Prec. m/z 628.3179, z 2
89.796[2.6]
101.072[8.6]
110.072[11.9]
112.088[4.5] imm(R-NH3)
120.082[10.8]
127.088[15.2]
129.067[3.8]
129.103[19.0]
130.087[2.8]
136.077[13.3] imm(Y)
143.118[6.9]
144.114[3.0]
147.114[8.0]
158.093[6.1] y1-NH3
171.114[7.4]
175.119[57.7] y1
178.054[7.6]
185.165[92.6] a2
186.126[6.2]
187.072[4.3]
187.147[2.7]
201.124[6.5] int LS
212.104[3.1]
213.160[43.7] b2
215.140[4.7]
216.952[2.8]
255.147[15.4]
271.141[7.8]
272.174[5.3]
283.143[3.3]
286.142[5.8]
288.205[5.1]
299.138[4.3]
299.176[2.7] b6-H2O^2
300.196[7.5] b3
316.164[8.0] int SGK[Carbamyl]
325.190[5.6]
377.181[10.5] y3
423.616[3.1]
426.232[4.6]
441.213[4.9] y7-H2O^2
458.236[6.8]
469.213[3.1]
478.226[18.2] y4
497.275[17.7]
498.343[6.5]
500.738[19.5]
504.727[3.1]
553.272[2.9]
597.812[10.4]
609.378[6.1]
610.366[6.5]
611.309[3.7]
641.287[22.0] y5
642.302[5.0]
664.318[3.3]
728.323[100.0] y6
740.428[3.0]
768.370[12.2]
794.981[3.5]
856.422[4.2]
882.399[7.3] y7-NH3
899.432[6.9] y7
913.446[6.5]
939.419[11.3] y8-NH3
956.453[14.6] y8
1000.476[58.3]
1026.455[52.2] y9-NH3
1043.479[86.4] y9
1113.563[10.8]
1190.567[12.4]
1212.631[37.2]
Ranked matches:
1. VLSGK[Carbamyl]SYTSDR (0.90)
Precursor error: +0.7 ppm
Matched intensity: 57%
Bond coverage: 8 of 10
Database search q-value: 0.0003
Protein: LacI family DNA-binding transcriptional regulator (HWQ14_02430, A0A7H8U9Q8)
Location: 24-34
Precursor neutral mass: 1254.621 Da
Stretches of unproven order: V1-L2, S9-D10

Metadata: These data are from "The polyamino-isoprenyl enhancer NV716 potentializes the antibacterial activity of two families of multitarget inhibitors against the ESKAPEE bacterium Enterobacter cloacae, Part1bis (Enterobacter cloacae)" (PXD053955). The sample material stems from Enterobacter cloacae. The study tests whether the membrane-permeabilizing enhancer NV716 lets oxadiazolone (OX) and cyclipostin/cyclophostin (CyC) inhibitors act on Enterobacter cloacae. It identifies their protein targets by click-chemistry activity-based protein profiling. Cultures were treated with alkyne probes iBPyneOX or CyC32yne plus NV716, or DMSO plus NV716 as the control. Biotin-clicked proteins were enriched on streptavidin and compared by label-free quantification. Sample conditions: strain: ATCC 23355; material: cell lysate; extract: streptavidin enrichment of click-labelled proteins. The protease here was trypsin. Instrument | Q Exactive Plus. Fragment peaks have been charge-reduced to 1+ wherever their charge could be determined.